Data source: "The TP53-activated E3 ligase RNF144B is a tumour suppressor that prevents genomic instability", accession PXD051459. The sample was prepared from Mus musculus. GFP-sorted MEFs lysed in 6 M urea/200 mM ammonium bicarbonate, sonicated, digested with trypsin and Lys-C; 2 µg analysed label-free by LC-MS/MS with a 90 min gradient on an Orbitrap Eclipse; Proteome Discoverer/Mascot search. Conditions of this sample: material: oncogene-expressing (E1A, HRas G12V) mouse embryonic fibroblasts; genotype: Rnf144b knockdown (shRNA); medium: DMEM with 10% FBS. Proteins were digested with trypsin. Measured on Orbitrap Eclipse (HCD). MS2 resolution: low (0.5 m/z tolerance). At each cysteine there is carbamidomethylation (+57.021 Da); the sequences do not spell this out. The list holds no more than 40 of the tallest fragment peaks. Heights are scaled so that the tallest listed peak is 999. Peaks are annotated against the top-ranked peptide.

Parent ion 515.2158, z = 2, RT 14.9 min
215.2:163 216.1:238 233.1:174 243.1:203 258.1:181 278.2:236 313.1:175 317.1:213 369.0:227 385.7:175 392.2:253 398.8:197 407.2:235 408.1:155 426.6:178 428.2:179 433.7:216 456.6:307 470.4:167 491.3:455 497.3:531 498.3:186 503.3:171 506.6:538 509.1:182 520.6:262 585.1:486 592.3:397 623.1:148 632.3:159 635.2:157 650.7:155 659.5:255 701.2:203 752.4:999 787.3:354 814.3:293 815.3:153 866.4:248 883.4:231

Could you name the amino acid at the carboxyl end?
The residue is arginine (R).

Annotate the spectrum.
y3 +CGR	392.2
y4 +V	491.3
y5 +T	592.3
y6 +C	752.4
y7 +N	866.4
y7^2	433.7
b2 +YN	278.2
y2-NH3	215.2
precursor-H2O^2	506.6

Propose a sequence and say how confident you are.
{"YNCTVCGR": 0.99}

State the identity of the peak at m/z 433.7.
m/z 433.7 is labelled y7^2, which refers to the last 7 residues (NCTVCGR), charge 2+.